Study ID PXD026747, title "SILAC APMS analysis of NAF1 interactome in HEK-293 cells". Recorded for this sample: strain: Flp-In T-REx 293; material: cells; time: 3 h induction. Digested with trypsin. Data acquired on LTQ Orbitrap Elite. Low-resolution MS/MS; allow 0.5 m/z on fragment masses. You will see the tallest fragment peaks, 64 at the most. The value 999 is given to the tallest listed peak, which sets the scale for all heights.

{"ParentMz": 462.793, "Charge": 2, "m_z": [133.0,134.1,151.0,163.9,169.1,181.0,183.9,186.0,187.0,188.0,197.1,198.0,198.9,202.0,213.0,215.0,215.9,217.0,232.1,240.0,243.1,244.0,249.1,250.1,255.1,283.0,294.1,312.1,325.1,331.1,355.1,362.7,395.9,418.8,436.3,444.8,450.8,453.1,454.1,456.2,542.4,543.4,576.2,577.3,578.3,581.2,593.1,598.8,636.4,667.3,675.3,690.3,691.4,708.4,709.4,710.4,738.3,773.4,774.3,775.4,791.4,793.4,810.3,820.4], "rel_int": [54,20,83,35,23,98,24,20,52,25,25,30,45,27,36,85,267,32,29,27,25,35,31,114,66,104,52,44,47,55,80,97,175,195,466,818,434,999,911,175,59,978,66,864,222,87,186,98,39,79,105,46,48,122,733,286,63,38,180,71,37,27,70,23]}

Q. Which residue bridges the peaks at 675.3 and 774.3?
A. The two peaks differ by 99.0; this matches valine (V), residue mass 99.1.

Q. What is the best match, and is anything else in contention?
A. SQK(+4)PVMVK(+4)
Match confidence: 98%
Runners-up: n/a

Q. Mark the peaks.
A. 151.0 = y1; 250.1 = y2; 577.3 = y5; 709.4 = y6; 355.1 = y6²⁺; 215.9 = b2; 675.3 = b6; 774.3 = b7; 133.0 = y1-H2O; 232.1 = y2-H2O; 691.4 = y6-H2O; 820.4 = y7-NH3; 198.0 = b2-H2O; 198.9 = b2-NH3; 331.1 = b3-NH3; 578.3 = y5 iso1; 710.4 = y6 iso1; 775.4 = b7 iso1